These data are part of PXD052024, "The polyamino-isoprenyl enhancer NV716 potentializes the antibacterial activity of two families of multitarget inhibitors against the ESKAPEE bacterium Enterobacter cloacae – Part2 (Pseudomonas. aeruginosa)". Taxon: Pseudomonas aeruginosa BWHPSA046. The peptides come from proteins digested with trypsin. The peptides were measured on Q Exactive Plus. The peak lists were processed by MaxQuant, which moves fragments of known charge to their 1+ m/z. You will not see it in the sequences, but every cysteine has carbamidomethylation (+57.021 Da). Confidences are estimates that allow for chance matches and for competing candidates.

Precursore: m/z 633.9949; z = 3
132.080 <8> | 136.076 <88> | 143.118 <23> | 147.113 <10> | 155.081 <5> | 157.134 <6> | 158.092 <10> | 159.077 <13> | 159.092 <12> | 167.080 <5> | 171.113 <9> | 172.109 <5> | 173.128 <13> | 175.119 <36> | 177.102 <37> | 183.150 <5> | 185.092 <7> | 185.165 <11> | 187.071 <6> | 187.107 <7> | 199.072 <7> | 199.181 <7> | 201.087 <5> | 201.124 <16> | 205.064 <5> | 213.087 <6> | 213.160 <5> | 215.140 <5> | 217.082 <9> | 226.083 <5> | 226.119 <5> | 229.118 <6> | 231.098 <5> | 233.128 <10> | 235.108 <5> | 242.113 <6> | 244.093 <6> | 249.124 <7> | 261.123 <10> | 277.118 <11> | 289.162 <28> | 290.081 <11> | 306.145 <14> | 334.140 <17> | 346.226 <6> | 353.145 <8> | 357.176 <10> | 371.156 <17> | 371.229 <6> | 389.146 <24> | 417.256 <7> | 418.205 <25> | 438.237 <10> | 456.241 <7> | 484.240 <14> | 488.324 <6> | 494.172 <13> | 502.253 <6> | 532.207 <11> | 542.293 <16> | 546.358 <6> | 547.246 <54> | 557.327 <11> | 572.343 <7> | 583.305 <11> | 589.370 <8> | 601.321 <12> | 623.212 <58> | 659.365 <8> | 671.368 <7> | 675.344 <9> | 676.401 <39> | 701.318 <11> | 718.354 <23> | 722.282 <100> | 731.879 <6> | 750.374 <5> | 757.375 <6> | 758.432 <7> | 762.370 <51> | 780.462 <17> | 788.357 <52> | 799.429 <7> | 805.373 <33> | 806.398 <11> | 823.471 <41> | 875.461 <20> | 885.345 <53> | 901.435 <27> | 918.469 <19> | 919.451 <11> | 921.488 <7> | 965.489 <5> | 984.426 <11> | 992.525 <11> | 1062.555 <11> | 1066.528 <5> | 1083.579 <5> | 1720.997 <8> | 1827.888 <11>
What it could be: {"ETTGLVTDPYFSGTK(carb)LK": 0.70, "ETTGLVTDPYFSGTKLK(carb)": 0.20}
Observed mass: 1898.963 Da
Peak annotations (best match): 147.113 [y1], 589.370 [y5], 676.401 [y6], 823.471 [y7], 1083.579 [y9], 542.293 [y9(2+)], 231.098 [b2], 502.253 [b5], 601.321 [b6], 572.343 [y5-NH3], 659.365 [y6-NH3], 213.087 [b2-H2O], 371.156 [b4-H2O], 484.240 [b5-H2O], 583.305 [b6-H2O], 136.076 [imm. Y]